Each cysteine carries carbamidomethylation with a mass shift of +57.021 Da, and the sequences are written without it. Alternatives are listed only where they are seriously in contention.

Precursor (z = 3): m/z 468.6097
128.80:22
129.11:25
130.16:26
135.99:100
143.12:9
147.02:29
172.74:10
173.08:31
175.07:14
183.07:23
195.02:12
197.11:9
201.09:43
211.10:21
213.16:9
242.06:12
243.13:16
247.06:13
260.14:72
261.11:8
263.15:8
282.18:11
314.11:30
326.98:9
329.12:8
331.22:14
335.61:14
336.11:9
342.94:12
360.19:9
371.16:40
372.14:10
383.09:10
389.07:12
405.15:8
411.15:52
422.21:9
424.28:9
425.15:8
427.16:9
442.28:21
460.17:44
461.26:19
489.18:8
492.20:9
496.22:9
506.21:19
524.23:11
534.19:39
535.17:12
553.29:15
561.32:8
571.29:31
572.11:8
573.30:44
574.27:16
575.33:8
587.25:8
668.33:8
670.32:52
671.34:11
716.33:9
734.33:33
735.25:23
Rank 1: TVKLEYPLAELK, firm
Mods: none; Theoretical neutral mass: 1402.8072 Da; Backbone bonds with an ion: 9 of 11; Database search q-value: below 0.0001; From protein: Aminopeptidase N (Tery_0295, Q119P9); Residues: 549-560; Order not fixed by the main ion series: T1-V2, A9-E10
Assigned peaks: 147.02: y1+; 260.14: y2+; 460.17: y4+; 573.30: y5+; 670.32: y6+; 335.61: y6++; 201.09: b2+; 329.12: b3+; 442.28: b4+; 571.29: b5+; 734.33: b6+; 243.13: y2-NH3+; 183.07: b2-H2O+; 424.28: b4-H2O+; 553.29: b5-H2O+; 716.33: b6-H2O+; 173.08: a2+; 135.99: imm Y; 461.26: y4+ isotope; 572.11: b5+ isotope; 574.27: y5+ isotope; 671.34: y6+ isotope

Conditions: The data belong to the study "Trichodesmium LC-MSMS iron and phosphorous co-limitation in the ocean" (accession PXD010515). Sample species: Trichodesmium erythraeum IMS101. Experimental condition: strain: IMS101. Protease for the digest: trypsin. The instrument was Orbitrap Fusion. Fragments were measured at unit resolution, so match them within 0.5 m/z.